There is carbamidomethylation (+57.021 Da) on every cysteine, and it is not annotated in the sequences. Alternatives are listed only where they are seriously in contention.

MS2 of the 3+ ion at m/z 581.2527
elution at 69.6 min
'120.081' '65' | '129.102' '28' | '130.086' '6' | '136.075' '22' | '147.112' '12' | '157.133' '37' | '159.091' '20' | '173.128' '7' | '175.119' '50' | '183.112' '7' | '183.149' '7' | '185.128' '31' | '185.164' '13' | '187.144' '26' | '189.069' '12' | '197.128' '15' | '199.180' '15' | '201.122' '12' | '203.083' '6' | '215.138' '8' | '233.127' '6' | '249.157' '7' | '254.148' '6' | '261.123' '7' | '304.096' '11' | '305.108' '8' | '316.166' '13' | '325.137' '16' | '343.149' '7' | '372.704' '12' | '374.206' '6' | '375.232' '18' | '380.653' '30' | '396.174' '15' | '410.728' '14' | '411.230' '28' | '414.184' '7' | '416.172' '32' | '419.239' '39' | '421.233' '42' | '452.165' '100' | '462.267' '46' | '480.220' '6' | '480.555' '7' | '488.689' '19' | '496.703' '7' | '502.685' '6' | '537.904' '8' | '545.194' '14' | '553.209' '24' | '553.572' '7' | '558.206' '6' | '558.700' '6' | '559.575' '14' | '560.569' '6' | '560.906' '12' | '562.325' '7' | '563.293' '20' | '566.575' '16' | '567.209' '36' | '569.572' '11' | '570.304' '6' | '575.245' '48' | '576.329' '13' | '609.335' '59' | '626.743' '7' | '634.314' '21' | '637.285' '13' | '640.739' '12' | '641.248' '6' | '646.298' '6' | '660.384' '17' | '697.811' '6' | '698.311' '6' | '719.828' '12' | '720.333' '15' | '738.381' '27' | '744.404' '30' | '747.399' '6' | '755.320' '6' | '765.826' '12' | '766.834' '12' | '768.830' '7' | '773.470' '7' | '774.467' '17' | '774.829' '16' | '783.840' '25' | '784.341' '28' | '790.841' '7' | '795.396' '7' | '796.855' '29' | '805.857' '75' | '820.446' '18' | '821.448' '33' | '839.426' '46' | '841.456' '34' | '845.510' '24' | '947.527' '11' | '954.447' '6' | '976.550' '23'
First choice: MGDFSVIDTEFSSIR + a calcium ion in place of two protons (+37.947 Da) (site open) (0.90)
Protein match: SHSP domain-containing protein (PSYICH_LOCUS2266, A0A9P0CE44) | Precursor neutral mass: 1740.736 Da
Interpreted peaks: 120.081 [immonium F]; 175.119 [y1]; 189.069 [b2]; 304.096 [b3]; 375.232 [y3]; 462.267 [y4]; 480.220 [y12^3]; 480.555 [y12^3 isotope]; 496.703 [y8^2]; 575.245 [precursor-H2O^3]; 609.335 [y5]; 637.285 [y11-H2O^2]; 646.298 [y11^2]; 719.828 [y12^2]; 720.333 [y12^2 isotope]; 738.381 [y6]; 768.830 [y13-NH3^2]; 796.855 [y14-H2O^2]; 805.857 [y14^2]; 839.426 [y7]

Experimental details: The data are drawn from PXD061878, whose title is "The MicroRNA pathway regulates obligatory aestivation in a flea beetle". The sample is from Psylliodes chrysocephalus. Enzyme used for proteolysis: trypsin. Instrument and fragmentation method: Q Exactive, HCD.